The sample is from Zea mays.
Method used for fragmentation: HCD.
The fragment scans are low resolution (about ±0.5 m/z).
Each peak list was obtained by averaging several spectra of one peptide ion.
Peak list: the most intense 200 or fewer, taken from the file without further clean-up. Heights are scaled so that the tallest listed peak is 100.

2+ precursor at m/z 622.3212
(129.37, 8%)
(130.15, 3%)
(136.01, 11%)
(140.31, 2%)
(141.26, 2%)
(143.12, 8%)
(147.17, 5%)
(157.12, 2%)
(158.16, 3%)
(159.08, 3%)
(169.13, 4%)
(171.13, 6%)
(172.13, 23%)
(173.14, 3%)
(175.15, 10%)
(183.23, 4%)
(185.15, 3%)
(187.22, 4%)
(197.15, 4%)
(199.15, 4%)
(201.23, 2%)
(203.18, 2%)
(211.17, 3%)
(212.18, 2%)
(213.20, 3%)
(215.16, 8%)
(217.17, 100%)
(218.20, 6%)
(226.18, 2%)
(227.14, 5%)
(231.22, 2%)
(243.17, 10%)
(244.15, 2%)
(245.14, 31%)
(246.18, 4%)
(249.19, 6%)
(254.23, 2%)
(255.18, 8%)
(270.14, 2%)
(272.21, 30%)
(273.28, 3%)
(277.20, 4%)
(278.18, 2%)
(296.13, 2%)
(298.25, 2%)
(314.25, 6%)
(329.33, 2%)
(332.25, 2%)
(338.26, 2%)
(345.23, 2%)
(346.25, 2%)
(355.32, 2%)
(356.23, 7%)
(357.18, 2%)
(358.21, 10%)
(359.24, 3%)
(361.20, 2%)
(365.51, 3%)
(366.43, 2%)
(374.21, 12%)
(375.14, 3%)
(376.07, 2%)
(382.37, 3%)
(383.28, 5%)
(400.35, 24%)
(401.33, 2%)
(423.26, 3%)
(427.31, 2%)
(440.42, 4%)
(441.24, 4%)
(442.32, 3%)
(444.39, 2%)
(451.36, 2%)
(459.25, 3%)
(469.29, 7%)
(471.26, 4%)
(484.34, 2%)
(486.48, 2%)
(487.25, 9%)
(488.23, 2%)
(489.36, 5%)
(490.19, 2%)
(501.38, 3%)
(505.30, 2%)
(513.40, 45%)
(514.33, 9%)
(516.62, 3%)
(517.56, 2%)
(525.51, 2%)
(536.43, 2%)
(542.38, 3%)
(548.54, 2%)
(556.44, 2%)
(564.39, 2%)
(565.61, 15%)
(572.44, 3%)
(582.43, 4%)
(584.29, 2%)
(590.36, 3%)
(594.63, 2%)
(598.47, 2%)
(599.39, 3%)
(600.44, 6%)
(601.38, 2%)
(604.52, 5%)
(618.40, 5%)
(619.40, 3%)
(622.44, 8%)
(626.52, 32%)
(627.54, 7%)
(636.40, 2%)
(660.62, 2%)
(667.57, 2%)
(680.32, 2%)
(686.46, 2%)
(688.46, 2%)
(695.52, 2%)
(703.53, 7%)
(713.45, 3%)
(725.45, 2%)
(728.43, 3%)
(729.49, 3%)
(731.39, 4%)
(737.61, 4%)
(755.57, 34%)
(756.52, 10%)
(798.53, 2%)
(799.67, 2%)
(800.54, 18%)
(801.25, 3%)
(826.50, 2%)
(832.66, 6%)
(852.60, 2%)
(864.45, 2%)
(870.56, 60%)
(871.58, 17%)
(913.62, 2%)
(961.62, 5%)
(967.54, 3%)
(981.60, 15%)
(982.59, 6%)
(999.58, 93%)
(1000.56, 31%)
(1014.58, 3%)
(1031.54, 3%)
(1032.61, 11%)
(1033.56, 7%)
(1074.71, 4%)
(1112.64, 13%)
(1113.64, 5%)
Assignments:
158.16	y1-17
175.15	y1
217.17	a2
227.14	b2-18
245.14	b2
254.23	y2-18
255.18	y2-17
272.21	y2
356.23	b3-18
357.18	b3-18 isotope
374.21	b3
375.14	b3 isotope
383.28	y3-17
400.35	y3
401.33	y3 isotope
471.26	b4-18
489.36	b4
490.19	b4 isotope
513.40	y4
514.33	y4 isotope
618.40	b5
626.52	y5
627.54	y5 isotope
731.39	b6
755.57	y6
756.52	y6 isotope
826.50	b7-18
870.56	y7
871.58	y7 isotope
981.60	y8-18
999.58	y8
1000.56	y8 isotope
1112.64	y9
1113.64	y9 isotope
Putative peptide: MLEDEIIQPR
Probability correct: 99%
PTMs: none; Molecular formula: C53H90N14O18S; Monoisotopic mass: 1242.6278 Da; Bond coverage: 9 of 9; Order taken from the database: none